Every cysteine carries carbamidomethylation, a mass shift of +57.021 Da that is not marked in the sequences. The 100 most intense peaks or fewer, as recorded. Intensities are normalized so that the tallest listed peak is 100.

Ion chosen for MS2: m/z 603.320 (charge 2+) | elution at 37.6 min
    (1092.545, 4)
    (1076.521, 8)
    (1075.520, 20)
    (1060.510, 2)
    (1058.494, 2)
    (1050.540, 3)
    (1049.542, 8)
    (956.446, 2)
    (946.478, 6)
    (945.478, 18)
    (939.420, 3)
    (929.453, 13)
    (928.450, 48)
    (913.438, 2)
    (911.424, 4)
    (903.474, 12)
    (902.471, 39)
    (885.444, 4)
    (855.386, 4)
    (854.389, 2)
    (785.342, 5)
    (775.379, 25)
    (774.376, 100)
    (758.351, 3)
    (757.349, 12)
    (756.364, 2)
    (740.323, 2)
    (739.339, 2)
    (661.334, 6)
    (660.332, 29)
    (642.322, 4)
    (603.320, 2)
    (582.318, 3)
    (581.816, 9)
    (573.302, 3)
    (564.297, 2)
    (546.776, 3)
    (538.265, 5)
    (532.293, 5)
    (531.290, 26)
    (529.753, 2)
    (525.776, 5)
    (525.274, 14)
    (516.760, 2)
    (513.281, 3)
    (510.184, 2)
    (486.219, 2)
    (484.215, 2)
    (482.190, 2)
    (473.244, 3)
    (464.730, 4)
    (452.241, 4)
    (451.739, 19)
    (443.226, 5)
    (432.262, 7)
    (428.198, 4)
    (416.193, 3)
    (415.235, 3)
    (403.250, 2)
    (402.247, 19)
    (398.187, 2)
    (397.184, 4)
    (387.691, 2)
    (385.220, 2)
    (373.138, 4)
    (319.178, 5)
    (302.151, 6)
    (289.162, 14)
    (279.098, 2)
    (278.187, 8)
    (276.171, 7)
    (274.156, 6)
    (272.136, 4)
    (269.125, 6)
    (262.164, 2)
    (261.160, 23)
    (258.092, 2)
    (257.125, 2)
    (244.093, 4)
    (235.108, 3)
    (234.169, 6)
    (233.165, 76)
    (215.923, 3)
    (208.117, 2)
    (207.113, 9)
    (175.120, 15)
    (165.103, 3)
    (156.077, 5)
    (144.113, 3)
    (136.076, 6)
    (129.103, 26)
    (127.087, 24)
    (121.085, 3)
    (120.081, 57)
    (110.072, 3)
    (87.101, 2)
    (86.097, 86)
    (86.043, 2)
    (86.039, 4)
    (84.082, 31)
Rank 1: IFK[+43.0058]NEEINR
Certainty: 0.90
Theoretical neutral mass: 1204.6200 Da | Explained intensity: 67% | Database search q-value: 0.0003 | Observed mass: 1204.625 Da
Peak identities: 86.097: immonium L/I | 87.101: immonium L/I isotope | 120.081: immonium F | 121.085: immonium F isotope | 175.120: y1 | 233.165: a2 | 234.169: a2 isotope | 244.093: int NE | 261.160: b2 | 262.164: b2 isotope | 272.136: y2-17 | 289.162: y2 | 319.178: int FK[+43.0058] | 373.138: int NEE | 385.220: y3-17 | 387.691: y6(2+) | 402.247: y3 | 403.250: y3 isotope | 415.235: b3-17 | 432.262: b3 | 464.730: y7-17(2+) | 473.244: y7(2+) | 486.219: int NEEI | 513.281: y4-18 | 531.290: y4 | 532.293: y4 isotope | 538.265: y8-17(2+) | 546.776: y8(2+) | 603.320: prec(2+) | 642.322: y5-18 | 660.332: y5 | 661.334: y5 isotope | 756.364: y6-18 | 757.349: y6-17 | 758.351: y6-17 isotope | 774.376: y6 | 775.379: y6 isotope | 928.450: y7-17 | 929.453: y7-17 isotope | 945.478: y7 | 946.478: y7 isotope | 1075.520: y8-17 | 1076.521: y8-17 isotope | 1092.545: y8

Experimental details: Taxonomy: Methanococcus maripaludis. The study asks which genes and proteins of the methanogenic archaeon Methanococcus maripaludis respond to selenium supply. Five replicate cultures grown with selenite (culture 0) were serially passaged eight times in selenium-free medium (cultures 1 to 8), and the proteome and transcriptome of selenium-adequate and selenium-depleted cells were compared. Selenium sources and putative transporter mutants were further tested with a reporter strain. Sample conditions: strain: JJ (DSM 2067); genome: CP026606; material: cells; medium: McSe medium. Protease for the digest: trypsin. Recorded with HCD fragmentation (instrument: Q Exactive).